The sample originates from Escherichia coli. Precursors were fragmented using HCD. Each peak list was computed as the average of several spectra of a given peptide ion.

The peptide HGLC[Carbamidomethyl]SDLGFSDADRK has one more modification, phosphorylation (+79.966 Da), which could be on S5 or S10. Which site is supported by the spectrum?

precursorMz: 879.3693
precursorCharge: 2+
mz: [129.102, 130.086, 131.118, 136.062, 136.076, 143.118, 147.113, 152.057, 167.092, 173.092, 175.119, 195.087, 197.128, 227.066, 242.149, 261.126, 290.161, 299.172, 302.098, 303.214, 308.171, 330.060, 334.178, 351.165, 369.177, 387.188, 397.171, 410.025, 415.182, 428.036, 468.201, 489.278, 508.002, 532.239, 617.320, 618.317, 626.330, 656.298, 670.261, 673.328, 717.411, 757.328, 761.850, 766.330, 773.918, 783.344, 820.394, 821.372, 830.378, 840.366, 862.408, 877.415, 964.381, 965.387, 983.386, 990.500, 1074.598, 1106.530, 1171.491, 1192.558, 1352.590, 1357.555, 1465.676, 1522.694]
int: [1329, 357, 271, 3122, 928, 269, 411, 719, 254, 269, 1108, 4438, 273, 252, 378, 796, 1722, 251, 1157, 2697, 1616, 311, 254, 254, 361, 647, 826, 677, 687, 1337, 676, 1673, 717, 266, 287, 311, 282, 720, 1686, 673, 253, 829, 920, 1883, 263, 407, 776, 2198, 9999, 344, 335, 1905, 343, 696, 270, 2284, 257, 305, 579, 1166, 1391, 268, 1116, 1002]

Ion(s) b6 at 670.261, b7 at 783.344 and b8 at 840.366: match for S10, no match for S5. The modification lies on S10, hence HGLC[Carbamidomethyl]SDLGFS[Phospho]DADRK.

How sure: 0.99
Explained peaks:
- y1, 147.113
- y2, 303.214
- y4, 489.278
- b2, 195.087
- b3, 308.171
- b4, 468.201
- b6, 670.261
- b7, 783.344
- b8, 840.366
- y1-H2O, 129.102
- y1-NH3, 130.086
- y6-H3PO4, 673.328
- y7-H3PO4, 820.394
- y8-H3PO4, 877.415
- y9-H3PO4, 990.500
- y11-H3PO4, 1192.558
- y12-H3PO4, 1352.590
- y13-H3PO4, 1465.676
- y14-H3PO4, 1522.694
- y14-H3PO4(2+), 761.850
- b3-H2O, 290.161
- b11-H3PO4, 1171.491
- b13-H3PO4, 1357.555
- b14-H3PO4(2+), 757.328
- a2, 167.092
- precursor-H3PO4(2+), 830.378
- DAD internal, 302.098